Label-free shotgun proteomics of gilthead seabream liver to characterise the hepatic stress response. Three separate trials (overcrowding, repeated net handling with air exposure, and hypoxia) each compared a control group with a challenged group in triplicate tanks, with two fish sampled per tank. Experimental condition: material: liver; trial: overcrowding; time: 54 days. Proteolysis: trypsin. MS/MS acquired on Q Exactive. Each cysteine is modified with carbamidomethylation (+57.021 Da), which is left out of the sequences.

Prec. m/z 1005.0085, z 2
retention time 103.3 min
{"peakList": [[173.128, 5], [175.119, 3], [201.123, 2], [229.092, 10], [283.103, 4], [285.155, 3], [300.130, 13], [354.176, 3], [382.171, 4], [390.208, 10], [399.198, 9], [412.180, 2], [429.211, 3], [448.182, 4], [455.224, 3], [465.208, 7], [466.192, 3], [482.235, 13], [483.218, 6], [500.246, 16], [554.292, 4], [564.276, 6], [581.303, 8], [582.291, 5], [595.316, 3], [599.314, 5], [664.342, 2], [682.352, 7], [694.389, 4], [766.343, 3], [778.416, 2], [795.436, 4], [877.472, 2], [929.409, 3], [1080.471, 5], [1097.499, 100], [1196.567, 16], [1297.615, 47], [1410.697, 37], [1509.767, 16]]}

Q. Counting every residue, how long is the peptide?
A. Peptide length = 18 residues.

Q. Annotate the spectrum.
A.
175.119,y1 +R
390.208,y3 +SQ
766.343,y6 +FND
929.409,y7 +Y
1097.499,y9 +PA
1196.567,y10 +V
1297.615,y11 +T
1410.697,y12 +I
1509.767,y13 +V
201.123,b2 +TV
429.211,b4 +NN
500.246,b5 +A
599.314,b6 +V
1080.471,y9-17
412.180,b4-17
482.235,b5-18
483.218,b5-17
581.303,b6-18
582.291,b6-17
694.389,b7-18
795.436,b8-18
173.128,a2
229.092,internal NN
285.155,internal NAV
300.130,internal NNA
399.198,internal VNNA

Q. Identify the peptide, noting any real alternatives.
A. TVNNAVITVPAYFNDSQR (99%)

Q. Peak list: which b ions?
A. b2, b4, b5 and b6.